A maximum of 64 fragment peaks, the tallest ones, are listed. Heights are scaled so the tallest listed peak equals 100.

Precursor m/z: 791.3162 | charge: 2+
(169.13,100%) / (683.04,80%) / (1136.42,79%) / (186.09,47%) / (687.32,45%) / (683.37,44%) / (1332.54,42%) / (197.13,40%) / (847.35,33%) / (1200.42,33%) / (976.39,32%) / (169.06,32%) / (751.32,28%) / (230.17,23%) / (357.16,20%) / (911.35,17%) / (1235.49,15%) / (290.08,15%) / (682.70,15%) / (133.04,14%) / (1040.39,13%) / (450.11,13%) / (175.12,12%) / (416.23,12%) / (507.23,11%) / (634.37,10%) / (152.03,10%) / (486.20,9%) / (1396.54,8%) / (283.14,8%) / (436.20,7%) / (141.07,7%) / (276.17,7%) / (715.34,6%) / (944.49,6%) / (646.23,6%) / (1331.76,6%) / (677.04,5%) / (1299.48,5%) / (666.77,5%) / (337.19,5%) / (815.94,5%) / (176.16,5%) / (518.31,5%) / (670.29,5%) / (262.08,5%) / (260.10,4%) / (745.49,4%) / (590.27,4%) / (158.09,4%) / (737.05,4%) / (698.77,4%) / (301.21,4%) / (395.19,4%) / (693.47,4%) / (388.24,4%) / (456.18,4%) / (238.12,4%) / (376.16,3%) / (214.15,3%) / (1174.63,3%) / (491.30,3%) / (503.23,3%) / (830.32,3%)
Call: GQPVC(cam)EC(cam)PM(ox)AC(cam)TR (80%); else GQPVC(cam)EC(cam)P(ox)MAC(cam)TR (20%)
The fragments leave the site open.
From protein: Kazal-like domain-containing protein (NEMVEDRAFT_v1g9249, A7TB37) | Residues: 1-13 | Neutral mass: 1580.618 Da
Interpreted peaks for the first candidate: y1 at 175.12, y2 at 276.17, y3 at 436.20, y4 at 507.23, y6 at 751.32, y6^2+ at 376.16, y7 at 911.35, y7^2+ at 456.18, y8 at 1040.39, y9 at 1200.42, y10 at 1299.48, y11 at 1396.54, y11^2+ at 698.77, b2 at 186.09, b3 at 283.14, y5-CH4SO at 590.27, y6-CH4SO at 687.32, y7-CH4SO at 847.35, y8-CH4SO at 976.39, y9-CH4SO at 1136.42, y10-CH4SO at 1235.49, y11-CH4SO at 1332.54, y11-CH4SO^2+ at 666.77, b2-NH3 at 169.06, a2 at 158.09, PVC(cam) internal at 357.16, C(cam)EC(cam) internal at 450.11, PVC(cam)E internal at 486.20, PVC(cam)EC(cam) internal at 646.23, imm C(cam) at 133.04

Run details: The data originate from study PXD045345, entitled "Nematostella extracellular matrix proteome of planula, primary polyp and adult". The specimen is from Nematostella vectensis. The sample was digested using trypsin. Instrument: Q Exactive.